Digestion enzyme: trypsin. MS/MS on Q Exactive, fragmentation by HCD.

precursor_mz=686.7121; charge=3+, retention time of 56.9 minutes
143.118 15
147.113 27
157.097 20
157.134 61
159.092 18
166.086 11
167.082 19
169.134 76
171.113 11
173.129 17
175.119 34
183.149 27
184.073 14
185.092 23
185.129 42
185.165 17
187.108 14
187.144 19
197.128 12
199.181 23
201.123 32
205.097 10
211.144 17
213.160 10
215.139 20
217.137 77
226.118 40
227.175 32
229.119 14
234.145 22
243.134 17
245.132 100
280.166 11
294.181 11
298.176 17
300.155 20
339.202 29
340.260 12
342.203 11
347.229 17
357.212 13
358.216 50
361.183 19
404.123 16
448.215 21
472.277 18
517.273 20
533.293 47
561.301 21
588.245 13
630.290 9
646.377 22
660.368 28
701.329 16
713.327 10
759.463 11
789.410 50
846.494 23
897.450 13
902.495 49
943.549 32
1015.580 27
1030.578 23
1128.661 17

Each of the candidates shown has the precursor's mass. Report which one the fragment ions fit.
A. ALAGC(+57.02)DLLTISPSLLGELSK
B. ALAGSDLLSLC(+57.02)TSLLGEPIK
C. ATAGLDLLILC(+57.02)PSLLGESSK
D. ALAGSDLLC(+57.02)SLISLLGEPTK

The peptide is ALAGC(+57.02)DLLTISPSLLGELSK (A). Matching b and y ions: 13 for A, 2 for B, 2 for C and 2 for D.

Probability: 0.99
Peak labels:
  147.113 y1+
  157.134 a2+
  185.129 b2+
  234.145 y2+
  280.166 ISP-H2O internal
  298.176 ISP internal
  300.155 LGE internal
  342.203 DLL internal
  347.229 y3+
  404.123 AGC(+57.02)D internal
  472.277 y9++
  533.293 y5+
  588.245 b6+
  646.377 y6+
  701.329 b7+
  759.463 y7+
  846.494 y8+
  897.450 b9-H2O+
  943.549 y9+
  1030.578 y10+